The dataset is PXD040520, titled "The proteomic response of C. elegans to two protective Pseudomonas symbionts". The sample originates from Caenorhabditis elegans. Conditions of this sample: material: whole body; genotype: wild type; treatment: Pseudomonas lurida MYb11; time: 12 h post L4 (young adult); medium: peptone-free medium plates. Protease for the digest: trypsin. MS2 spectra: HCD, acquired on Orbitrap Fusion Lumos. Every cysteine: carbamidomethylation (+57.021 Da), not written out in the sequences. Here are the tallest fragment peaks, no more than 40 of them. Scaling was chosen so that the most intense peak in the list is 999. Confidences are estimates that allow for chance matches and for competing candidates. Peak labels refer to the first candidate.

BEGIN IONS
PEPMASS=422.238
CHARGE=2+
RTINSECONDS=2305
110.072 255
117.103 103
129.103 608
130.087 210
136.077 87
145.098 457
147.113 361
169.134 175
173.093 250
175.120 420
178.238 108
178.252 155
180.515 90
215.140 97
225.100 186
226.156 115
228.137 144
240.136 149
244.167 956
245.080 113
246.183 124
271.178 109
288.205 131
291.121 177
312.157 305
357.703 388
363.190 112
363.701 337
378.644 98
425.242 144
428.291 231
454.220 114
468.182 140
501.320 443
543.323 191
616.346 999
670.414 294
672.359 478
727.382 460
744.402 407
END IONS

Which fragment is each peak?
175.120 -> y1, 288.205 -> y2, 501.320 -> y4, 616.346 -> y5, 744.402 -> y6, 228.137 -> b2, 271.178 -> y2-NH3, 727.382 -> y6-NH3, 363.701 -> y6-H2O++

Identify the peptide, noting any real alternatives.
VQDNVIR (0.98)

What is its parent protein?
Peroxisomal Membrane Protein related (pmp-2, Q18598), residues 437 to 443.